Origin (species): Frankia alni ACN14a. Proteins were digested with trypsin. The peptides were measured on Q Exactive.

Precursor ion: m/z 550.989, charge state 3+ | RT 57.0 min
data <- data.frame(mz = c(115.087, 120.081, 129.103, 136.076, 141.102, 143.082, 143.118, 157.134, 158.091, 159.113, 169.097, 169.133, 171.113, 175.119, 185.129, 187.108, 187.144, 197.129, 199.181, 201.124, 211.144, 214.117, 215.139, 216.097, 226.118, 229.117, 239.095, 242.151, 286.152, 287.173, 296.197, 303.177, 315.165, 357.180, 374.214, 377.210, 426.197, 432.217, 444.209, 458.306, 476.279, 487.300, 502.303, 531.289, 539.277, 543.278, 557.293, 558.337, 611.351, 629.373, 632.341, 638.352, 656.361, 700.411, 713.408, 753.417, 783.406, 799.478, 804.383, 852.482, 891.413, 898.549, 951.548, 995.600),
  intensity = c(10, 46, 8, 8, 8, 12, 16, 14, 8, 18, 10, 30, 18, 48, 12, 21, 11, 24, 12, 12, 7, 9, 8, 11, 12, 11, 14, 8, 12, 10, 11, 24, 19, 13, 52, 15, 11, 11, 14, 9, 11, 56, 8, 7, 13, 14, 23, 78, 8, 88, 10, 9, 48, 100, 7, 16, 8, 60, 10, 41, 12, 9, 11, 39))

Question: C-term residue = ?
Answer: Residue: arginine (R).

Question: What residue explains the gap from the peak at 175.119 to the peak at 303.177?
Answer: They sit 128.058 apart, and that matches glutamine (Q) (residue mass 128.059).

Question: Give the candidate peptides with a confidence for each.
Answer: VSGAVELPVVAAALAQR
Confidence in the match: almost certain, 98%

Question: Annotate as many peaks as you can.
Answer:
* 115.09 = int. AA-CO
* 143.08 = int. AA
* 143.12 = int. AV-CO
* 157.13 = int. AL-CO
* 158.09 = y1-NH3
* 159.11 = a2
* 169.10 = b2-H2O
* 169.13 = int. PV-CO
* 171.11 = int. AV
* 175.12 = y1
* 185.13 = int. AL
* 187.11 = b2
* 197.13 = int. PV
* 201.12 = int. VE-CO
* 211.14 = int. LP
* 214.12 = int. AAA
* 216.10 = int. SGA
* 226.12 = b3-H2O
* 229.12 = int. VE
* 242.15 = int. VAA
* 286.15 = y2-NH3
* 287.17 = a4
* 296.20 = int. PVV
* 303.18 = y2
* 315.17 = b4
* 357.18 = int. GAVE
* 374.21 = y3
* 487.30 = y4
* 543.28 = b6
* 558.34 = y5
* 629.37 = y6
* 638.35 = b7-H2O
* 656.36 = b7
* 700.41 = y7
* 753.42 = b8
* 799.48 = y8
* 852.48 = b9
* 898.55 = y9
* 951.55 = b10
* 995.60 = y10

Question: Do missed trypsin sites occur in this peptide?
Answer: None present.